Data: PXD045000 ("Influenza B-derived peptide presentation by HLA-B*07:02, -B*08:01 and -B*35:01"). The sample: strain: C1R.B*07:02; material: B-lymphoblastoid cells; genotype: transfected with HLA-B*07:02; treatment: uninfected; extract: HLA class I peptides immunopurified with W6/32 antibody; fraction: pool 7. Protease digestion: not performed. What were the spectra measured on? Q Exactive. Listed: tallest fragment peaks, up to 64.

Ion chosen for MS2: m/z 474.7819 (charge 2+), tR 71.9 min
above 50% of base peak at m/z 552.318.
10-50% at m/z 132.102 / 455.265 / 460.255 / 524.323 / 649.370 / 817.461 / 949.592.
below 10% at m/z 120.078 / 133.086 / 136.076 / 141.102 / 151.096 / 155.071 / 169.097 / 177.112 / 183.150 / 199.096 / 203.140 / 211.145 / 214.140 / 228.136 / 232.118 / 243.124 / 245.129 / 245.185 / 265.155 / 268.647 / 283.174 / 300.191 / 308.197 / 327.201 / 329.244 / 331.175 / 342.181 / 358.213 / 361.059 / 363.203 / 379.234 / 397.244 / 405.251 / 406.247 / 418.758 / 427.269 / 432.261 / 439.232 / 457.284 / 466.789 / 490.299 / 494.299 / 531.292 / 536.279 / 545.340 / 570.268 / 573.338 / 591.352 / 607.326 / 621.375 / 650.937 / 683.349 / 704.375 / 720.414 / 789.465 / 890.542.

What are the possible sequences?
LPFPPPPAL, confident, 98%

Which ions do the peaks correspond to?
132.102: y1, 203.140: y2, 300.191: y3, 397.244: y4, 494.299: y5, 591.352: y6, 211.145: b2, 358.213: b3, 455.265: b4, 552.318: b5, 649.370: b6, 817.461: b8, 379.234: y4-18, 183.150: a2, 427.269: a4, 524.323: a5, 621.375: a6, 789.465: a8, 141.102: int(PA-28), 169.097: int(PA), 245.129: int(PF), 342.181: int(PFP), 363.203: int(PPPA), 439.232: int(PFPP), 460.255: int(PPPPA), 120.078: imm F

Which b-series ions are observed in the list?
b2, b3, b4, b5, b6 and b8.

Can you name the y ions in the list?
y1, y2, y3, y4, y5 and y6.